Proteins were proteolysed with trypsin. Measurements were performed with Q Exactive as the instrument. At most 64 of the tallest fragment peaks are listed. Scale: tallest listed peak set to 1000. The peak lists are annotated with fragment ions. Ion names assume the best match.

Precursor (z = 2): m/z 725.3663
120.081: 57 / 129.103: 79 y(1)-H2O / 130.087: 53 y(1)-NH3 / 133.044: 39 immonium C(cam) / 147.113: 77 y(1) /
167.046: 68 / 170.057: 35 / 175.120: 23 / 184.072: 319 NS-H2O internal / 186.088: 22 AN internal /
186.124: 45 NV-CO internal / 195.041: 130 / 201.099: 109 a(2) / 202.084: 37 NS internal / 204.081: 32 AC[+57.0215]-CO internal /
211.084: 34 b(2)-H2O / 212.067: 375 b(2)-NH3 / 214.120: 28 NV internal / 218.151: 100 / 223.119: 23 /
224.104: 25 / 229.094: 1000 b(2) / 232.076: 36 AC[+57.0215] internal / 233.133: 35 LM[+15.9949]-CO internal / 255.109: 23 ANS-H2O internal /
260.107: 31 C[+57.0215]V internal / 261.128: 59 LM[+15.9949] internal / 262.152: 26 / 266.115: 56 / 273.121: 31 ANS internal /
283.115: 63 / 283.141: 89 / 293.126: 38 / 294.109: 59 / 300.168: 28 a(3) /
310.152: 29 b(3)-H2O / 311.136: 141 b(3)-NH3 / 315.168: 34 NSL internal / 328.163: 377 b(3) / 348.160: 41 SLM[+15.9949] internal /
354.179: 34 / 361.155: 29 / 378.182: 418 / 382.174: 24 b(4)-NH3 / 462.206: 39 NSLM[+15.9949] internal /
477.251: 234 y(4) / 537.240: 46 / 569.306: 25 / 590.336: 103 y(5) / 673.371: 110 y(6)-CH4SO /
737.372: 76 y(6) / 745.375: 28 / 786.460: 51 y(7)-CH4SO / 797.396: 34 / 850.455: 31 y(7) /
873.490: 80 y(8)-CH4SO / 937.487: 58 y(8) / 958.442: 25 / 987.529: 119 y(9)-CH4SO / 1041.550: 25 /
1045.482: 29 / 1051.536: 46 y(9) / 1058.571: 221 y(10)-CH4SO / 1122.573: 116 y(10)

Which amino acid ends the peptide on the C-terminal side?
K = lysine.

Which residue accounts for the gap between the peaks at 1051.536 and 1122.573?
Subtraction gives 71.037, which matches the residue mass of alanine (A) (71.037).

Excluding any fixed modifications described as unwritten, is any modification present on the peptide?
Yes, the peptide has oxidation on M8 and carbamidomethylation on C11.

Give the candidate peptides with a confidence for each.
NNVANSLM[+15.9949]IAC[+57.0215]VK (very high)